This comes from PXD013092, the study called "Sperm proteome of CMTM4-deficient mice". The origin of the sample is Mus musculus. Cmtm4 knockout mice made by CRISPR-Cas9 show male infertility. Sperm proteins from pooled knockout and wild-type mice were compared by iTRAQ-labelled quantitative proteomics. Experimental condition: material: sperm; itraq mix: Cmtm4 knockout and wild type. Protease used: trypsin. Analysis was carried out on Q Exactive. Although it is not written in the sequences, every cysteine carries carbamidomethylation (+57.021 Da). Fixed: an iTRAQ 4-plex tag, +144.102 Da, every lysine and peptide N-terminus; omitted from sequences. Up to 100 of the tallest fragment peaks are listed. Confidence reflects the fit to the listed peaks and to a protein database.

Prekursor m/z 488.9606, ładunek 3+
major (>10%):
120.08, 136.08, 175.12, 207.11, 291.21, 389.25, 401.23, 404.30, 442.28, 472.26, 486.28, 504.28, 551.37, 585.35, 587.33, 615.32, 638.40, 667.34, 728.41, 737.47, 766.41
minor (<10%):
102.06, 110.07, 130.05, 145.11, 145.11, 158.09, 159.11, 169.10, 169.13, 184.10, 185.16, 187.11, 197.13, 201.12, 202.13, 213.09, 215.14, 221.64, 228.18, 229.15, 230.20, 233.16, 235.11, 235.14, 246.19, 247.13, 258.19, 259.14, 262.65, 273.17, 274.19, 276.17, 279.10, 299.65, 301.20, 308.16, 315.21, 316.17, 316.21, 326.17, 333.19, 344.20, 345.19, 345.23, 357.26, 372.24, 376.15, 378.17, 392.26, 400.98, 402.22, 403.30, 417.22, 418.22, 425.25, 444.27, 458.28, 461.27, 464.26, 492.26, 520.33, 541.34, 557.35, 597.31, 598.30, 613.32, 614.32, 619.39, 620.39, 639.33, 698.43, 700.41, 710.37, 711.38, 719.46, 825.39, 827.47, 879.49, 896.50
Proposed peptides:
1) LGGNEIVSFLK 0.99
PTMs: only the fixed ones | Elemental formula: C62[13C]6H113N15[15N]2O18 | Precursor mass error: +0.6 ppm | Intensity explained: 56% | Bond coverage: 10 of 10 | Organism: Mus musculus | Precursor neutral mass: 1463.860 Da
Ions assigned: [(291.21, "y1"), (404.30, "y2"), (551.37, "y3"), (638.40, "y4"), (737.47, "y5"), (258.19, "b1"), (315.21, "b2"), (372.24, "b3"), (486.28, "b4"), (615.32, "b5"), (728.41, "b6"), (827.47, "b7"), (274.19, "y1-17"), (620.39, "y4-18"), (719.46, "y5-18"), (597.31, "b5-18"), (598.30, "b5-17"), (711.38, "b6-17"), (896.50, "b8-18"), (230.20, "a1"), (458.28, "a4"), (587.33, "a5"), (700.41, "a6"), (159.11, "int. VS-28"), (169.10, "int. VS-18"), (187.11, "int. VS"), (207.11, "int. SF-28"), (235.11, "int. SF"), (102.06, "imm. E"), (120.08, "imm. F"), (145.11, "tag ion")]